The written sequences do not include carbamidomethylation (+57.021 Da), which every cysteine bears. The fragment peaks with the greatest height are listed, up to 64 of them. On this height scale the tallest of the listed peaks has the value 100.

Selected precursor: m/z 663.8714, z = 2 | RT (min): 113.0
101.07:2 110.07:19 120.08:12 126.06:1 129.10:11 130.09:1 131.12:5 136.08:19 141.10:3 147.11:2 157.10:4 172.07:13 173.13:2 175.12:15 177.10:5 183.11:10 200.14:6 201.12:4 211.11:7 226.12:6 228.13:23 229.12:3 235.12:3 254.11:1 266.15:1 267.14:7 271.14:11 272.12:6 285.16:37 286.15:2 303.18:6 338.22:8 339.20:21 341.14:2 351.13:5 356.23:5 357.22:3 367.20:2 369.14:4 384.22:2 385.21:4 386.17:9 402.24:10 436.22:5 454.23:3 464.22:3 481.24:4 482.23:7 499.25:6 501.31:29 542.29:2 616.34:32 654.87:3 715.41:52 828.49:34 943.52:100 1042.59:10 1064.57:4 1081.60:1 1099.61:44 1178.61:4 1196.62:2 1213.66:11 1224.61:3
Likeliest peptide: INGVDIVDVVQR
P(correct): 99%
Chemical formula: C57H99N17O19
Calculated mass: 1325.7303 Da
Precursor mass error: -1.6 ppm
Backbone bonds with an ion: 11 of 11
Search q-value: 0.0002
Protein's organism: Aedes aegypti
Precursor neutral mass: 1325.728 Da
Residues the ladder does not order: none
Peak labels: y8 at 943.52 | y6 at 715.41 | y10 at 1099.61 | b3 at 285.16 | y7 at 828.49 | y5 at 616.34 | y4 at 501.31 | b2 at 228.13 | y1 at 175.12 | int NG at 172.07 | y11 at 1213.66 | int NGV at 271.14 | int GV-CO at 129.10 | y3 at 402.24 | y9 at 1042.59 | int NGVD at 386.17 | b5-NH3 at 482.23 | b2-NH3 at 211.11 | b3-H2O at 267.14 | a2 at 200.14 | y2 at 303.18 | b5 at 499.25 | int GVD at 272.12 | a4 at 356.23 | int GV at 157.10 | int DI-CO at 201.12 | b5-H2O at 481.24 | precursor-H2O++ at 654.87 | int DI at 229.12 | b4 at 384.22 | b4-NH3 at 367.20 | immonium Q at 101.07 | y11-NH3 at 1196.62 | y10-H2O at 1081.60

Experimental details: Sampled organism(s): Aedes aegypti aegypti. Aedes aegypti females were injected with dsRNA against eggshell organizing factor 1 (EOF1) or a firefly luciferase control, then blood fed. Eggshells from mature follicles were isolated and their proteins compared by proteomics to find proteins changed by EOF1 knockdown. The sample: material: eggshell from mature ovarian follicles; extract: 6 M guanidine hydrochloride extraction, gel band; time: 4 days after blood meal. Digestion: trypsin. MS used: Q Exactive Plus.